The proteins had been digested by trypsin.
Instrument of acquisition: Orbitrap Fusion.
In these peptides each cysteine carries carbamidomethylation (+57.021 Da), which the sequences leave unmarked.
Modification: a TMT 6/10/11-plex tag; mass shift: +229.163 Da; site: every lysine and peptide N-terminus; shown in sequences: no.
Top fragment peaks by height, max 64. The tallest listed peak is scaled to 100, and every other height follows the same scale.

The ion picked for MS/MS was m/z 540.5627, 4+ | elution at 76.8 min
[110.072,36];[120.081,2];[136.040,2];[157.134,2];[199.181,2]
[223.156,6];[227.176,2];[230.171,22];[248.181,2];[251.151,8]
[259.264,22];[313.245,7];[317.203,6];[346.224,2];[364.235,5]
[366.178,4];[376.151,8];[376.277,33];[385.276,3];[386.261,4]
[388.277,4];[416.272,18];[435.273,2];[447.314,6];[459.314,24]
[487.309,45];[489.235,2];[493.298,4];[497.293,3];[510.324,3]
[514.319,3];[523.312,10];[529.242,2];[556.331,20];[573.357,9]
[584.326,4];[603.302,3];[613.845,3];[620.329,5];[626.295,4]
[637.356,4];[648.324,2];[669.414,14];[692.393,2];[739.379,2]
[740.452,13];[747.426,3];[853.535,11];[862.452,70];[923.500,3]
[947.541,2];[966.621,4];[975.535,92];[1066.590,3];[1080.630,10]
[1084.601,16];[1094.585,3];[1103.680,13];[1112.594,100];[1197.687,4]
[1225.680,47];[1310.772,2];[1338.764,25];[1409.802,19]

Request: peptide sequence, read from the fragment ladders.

Charge 4+ and m/z 540.5627 put the neutral mass of the precursor at 2158.222 Da.

Here is the y series, read from the C-terminus and starting from water plus a proton (19.018):
y1 376.277: +357.259 = K(+229.16)
y2 523.312: +147.035 = M(+15.99)
y3 637.356: +114.044 = N
What is left from the last y ion to MH+: 1521.87 = a gap of unknown composition

b series, read from the N-terminus, starting from a proton (1.007):
b1 317.203: +316.196 = S with the terminal +229.16
b2 416.272: +99.069 = V
b3 487.309: +71.037 = A
b5 747.426: +260.117 = a gap, perhaps L/I + M(+15.99), or P + Y
b6 862.452: +115.026 = D
b7 975.535: +113.083 = L/I
b8 1112.594: +137.059 = H
b9 1225.680: +113.086 = L/I
b10 1338.764: +113.084 = L/I
b11 1409.802: +71.038 = A

Between the cleavages of b 1409.802 and y 637.356, by the precursor mass: 113.08 = L/I

Result: SVA<260.117>DLHLLALNM[Oxidation]K, incomplete where a mass is shown. L stands for leucine or isoleucine, which have the same mass.

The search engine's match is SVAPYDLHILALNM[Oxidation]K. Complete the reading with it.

260.117: PY, 260.116 by calculation
Peptide mass: 2158.223 Da (calculated).

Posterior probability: 0.99
Fragment annotation:
- 110.072: imm H
- 199.181: internal-IL-CO
- 223.156: internal-LH-CO
- 227.176: internal-IL
- 230.171: tag ion
- 251.151: internal-LH
- 317.203: b1
- 364.235: internal-LHI
- 366.178: internal-DLH
- 376.151: internal-PYD
- 376.277: y1
- 388.277: a2
- 416.272: b2
- 435.273: internal-HILA
- 459.314: a3
- 487.309: b3
- 489.235: internal-PYDL
- 523.312: y2
- 529.242: internal-YDLH
- 573.357: y3-CH4SO
- 620.329: y3-NH3
- 626.295: internal-PYDLH
- 637.356: y3
- 739.379: internal-PYDLHI
- 747.426: b5
- 862.452: b6
- 947.541: a7
- 975.535: b7
- 1084.601: a8
- 1094.585: b8-H2O
- 1112.594: b8
- 1197.687: a9
- 1225.680: b9
- 1310.772: a10
- 1338.764: b10
- 1409.802: b11